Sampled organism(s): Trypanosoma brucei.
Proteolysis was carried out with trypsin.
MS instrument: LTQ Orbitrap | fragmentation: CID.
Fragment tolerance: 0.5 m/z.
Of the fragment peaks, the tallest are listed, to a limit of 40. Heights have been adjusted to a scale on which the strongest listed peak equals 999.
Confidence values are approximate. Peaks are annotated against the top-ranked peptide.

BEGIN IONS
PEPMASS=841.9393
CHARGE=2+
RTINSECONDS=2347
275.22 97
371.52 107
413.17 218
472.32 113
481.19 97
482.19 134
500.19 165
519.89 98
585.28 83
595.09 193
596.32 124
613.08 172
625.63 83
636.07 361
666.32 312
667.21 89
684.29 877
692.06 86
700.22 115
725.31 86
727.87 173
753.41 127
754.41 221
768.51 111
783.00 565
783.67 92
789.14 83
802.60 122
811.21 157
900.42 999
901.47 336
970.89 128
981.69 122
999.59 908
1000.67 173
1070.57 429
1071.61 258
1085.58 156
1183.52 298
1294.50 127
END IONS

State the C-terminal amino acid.
K, that is, lysine.

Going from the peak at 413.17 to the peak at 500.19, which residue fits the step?
The two peaks differ by 87.02; this matches serine (S), residue mass 87.03.

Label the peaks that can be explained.
y2 (275.22) | y5 (666.32) | y6 (753.41) | y7 (900.42) | y8 (999.59) | y9 (1070.57) | y10 (1183.52) | y11++ (636.07) | b4 (413.17) | b5 (500.19) | b7 (684.29) | b5-H2O (482.19) | a6 (585.28) | y5 isotope (667.21) | y7 isotope (901.47) | y8 isotope (1000.67) | y9 isotope (1071.61)

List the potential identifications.
  (-17.03)-QTAESLAVFSYLDKK (very strong, 99%)

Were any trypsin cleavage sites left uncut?
1, located after K14.

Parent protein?
methionine--tRNA ligase (Tb10.70.6470, Q38C91), residues 121 to 135.

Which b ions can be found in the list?
b4, b5 and b7.

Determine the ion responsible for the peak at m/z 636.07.
The ion y11++ accounts for m/z 636.07: the last 11 residues (SLAVFSYLDKK), charge 2+.